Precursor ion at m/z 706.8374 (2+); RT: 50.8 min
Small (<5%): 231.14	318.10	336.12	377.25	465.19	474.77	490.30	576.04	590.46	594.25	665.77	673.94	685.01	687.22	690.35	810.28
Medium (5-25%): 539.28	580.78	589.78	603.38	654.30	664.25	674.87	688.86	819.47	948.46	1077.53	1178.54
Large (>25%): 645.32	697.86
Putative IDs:
1) [TMT6plex]-M[Oxidation]LLSEEETES, confident, 99%
Mods: a TMT 6/10/11-plex tag on the N-terminus and oxidation on M1
Formula: C55[13C]4H98N11[15N]O25S
Calculated monoisotopic mass: 1411.6591 Da
Mass error: +0.8 ppm
Intensity explained: 32%
Backbone bonds with an ion: 7 of 9
Termini: one end was not made by the enzyme
Stretches of unproven order: M1-L2, E9-S10
Peak assignments: [(336.12, "y3"), (465.19, "y4"), (490.30, "b2"), (603.38, "b3"), (690.35, "b4"), (697.86, "prec-H2O++"), (810.28, "y7"), (819.47, "b5"), (948.46, "b6"), (1077.53, "b7"), (1178.54, "b8")]

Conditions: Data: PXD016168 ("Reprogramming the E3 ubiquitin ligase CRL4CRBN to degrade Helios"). The sample was taken from Homo sapiens. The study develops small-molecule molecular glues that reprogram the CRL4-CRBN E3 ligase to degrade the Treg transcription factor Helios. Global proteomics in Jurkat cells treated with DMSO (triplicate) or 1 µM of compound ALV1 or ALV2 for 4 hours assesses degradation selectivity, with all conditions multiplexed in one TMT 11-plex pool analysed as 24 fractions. Sample conditions: run type: fraction series; strain: Jurkat; material: cells; health: T-cell acute lymphoblastic leukemia cell line; time: 4 hours; tmt channels: vehicle (DMSO) x3, ALV1 1 µM, ALV2 1 µM; fraction: 6. The enzyme used for digestion was trypsin. Spectra were recorded on Orbitrap Fusion Lumos using CID fragmentation. The fragment scans are low resolution (about ±0.5 m/z).